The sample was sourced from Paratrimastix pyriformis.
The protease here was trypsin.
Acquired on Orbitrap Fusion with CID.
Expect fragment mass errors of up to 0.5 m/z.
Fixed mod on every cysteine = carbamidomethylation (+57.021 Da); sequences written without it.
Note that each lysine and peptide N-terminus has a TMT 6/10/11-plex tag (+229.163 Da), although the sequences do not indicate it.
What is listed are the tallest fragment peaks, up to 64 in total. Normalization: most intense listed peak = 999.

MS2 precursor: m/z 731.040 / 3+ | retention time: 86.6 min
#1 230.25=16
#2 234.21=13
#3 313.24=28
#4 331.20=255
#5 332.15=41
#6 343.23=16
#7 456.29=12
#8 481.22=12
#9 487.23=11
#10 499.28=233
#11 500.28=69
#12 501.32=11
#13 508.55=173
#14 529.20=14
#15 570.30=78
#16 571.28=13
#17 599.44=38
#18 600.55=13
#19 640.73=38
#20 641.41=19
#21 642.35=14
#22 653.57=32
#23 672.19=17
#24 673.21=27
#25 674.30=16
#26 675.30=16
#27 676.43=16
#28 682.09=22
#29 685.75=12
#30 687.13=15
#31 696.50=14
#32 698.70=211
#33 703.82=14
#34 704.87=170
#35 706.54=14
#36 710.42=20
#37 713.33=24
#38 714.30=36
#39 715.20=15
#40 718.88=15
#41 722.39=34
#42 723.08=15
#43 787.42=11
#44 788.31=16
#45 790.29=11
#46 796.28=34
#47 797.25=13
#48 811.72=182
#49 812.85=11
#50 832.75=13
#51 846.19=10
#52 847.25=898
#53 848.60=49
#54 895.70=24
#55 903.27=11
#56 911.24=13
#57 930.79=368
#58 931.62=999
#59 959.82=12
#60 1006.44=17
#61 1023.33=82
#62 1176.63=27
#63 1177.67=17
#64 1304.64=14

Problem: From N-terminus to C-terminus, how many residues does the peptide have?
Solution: Number of residues: 19.

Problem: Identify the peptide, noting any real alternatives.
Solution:
1. GAMEQIRPPADPEAPAPSQ (secure)

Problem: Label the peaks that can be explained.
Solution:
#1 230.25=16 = ?
#2 234.21=13 = ?
#3 313.24=28 = y3-H2O
#4 331.20=255 = y3
#5 332.15=41 = ?
#6 343.23=16 = ?
#7 456.29=12 = ?
#8 481.22=12 = ?
#9 487.23=11 = ?
#10 499.28=233 = y5
#11 500.28=69 = y5 13C
#12 501.32=11 = ?
#13 508.55=173 = b7++
#14 529.20=14 = ?
#15 570.30=78 = y6
#16 571.28=13 = y6 13C
#17 599.44=38 = ?
#18 600.55=13 = ?
#19 640.73=38 = b10++
#20 641.41=19 = ?
#21 642.35=14 = ?
#22 653.57=32 = ?
#23 672.19=17 = ?
#24 673.21=27 = ?
#25 674.30=16 = ?
#26 675.30=16 = ?
#27 676.43=16 = ?
#28 682.09=22 = ?
#29 685.75=12 = ?
#30 687.13=15 = ?
#31 696.50=14 = ?
#32 698.70=211 = b11++
#33 703.82=14 = ?
#34 704.87=170 = ?
#35 706.54=14 = ?
#36 710.42=20 = ?
#37 713.33=24 = ?
#38 714.30=36 = y14-H2O++
#39 715.20=15 = ?
#40 718.88=15 = ?
#41 722.39=34 = ?
#42 723.08=15 = ?
#43 787.42=11 = ?
#44 788.31=16 = ?
#45 790.29=11 = ?
#46 796.28=34 = y8
#47 797.25=13 = y8 13C
#48 811.72=182 = b13++
#49 812.85=11 = ?
#50 832.75=13 = ?
#51 846.19=10 = ?
#52 847.25=898 = b14++
#53 848.60=49 = ?
#54 895.70=24 = b15++
#55 903.27=11 = ?
#56 911.24=13 = ?
#57 930.79=368 = b16++
#58 931.62=999 = ?
#59 959.82=12 = ?
#60 1006.44=17 = ?
#61 1023.33=82 = b18++
#62 1176.63=27 = y12
#63 1177.67=17 = y12 13C
#64 1304.64=14 = ?

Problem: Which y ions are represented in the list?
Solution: y3, y5, y6, y8 and y12.

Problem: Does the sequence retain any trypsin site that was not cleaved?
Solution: No site was missed.